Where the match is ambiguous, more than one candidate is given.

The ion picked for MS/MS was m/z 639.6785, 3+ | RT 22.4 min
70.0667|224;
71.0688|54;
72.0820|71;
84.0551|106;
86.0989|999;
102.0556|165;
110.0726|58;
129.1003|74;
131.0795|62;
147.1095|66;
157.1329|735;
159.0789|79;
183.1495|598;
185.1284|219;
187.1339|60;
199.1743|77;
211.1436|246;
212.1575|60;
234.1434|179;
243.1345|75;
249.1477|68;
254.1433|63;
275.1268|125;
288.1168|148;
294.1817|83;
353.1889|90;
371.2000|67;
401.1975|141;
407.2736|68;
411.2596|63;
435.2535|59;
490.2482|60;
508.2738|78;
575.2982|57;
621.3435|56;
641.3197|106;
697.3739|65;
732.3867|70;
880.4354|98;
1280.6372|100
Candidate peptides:
1. ALEPIISAEIMQLHHSK: 0.99
Modifications: none | Formula: C85H141N23O25S | Theoretical neutral mass: 1916.0190 Da | Precursor mass error: -2.8 ppm | Share of listed intensity explained: 84% | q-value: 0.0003 | Protein match: Superoxide dismutase (410082, A0A7M6UW24) | Organism: Apis mellifera | Order not fixed by the main ion series: A1-L2, E3-I5, S7-I10, M11-Q12
Peak assignments: 147.11 y1, 234.14 y2, 371.20 y3, 508.27 y4, 621.34 y5, 880.44 y7, 1280.64 y11, 697.37 y12^2, 185.13 b2, 129.10 y1-18, 353.19 y3-18, 490.25 y4-18, 732.39 y6-17, 157.13 a2, 131.08 int(SA-28), 159.08 int(SA), 183.15 int(PI-28), 211.14 int(PI), 243.13 int(LE), 275.13 int(HH), 288.12 int(SAE), 401.20 int(ISAE), 411.26 int(PIIS), 70.07 imm. P, 86.10 imm. L/I, 102.06 imm. E, 110.07 imm. H

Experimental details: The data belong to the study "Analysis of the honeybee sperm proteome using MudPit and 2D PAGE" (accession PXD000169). The sample material stems from Apis mellifera. Sample conditions: material: sperm; time: adult male, 2-3 weeks after emergence; method: MudPIT, strong cation exchange then C18, Agilent QTOF. Digestion enzyme: trypsin.